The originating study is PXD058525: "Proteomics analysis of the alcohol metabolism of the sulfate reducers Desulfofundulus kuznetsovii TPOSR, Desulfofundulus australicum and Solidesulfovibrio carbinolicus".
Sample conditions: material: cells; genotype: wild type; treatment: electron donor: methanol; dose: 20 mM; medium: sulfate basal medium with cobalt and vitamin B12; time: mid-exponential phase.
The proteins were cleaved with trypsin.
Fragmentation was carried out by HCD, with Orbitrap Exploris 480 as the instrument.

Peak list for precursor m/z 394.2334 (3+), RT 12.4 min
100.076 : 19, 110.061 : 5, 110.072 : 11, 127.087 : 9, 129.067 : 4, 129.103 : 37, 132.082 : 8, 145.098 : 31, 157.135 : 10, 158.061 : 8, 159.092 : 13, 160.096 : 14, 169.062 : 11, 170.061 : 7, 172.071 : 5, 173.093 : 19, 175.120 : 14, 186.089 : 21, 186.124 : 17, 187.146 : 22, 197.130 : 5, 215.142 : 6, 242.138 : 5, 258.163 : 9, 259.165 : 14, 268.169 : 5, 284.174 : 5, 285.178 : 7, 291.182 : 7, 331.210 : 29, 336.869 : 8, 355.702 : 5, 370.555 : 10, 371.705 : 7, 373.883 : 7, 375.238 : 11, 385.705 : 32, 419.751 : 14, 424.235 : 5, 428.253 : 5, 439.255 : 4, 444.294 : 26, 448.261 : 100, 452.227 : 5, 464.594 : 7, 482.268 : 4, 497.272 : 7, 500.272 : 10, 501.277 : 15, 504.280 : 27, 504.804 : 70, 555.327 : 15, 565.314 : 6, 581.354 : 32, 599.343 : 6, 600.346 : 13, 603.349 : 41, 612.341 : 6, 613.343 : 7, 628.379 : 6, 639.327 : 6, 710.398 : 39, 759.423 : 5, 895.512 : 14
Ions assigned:
448.261 → y8++
504.804 → y9++
710.398 → y6
581.354 → y5
145.098 → a2
331.210 → y3
444.294 → y4
187.146 → int. TL-CO
173.093 → b2
186.124 → int. GK
555.327 → y10++
419.751 → y7++
175.120 → y1
895.512 → y8
110.072 → imm H
370.555 → y10+++
336.869 → y9+++
291.182 → y5++
215.142 → int. TL
197.130 → int. TL-H2O
268.169 → b3-H2O
452.227 → int. GKEH
428.253 → int. LGKE
355.702 → y6++
439.255 → y8-H2O++
Rank 1: ATLGKEHLGVR (prob. 99%)
Chemical formula: C51H89N17O15
Calculated monoisotopic mass: 1179.6724 Da
Matched intensity: 54%
Bonds covered: 9 of 10
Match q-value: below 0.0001
From protein: Type I-E CRISPR-associated protein Cas7/Cse4/CasC (cas7e, A0A4P6HI18)
Observed mass: 1179.678 Da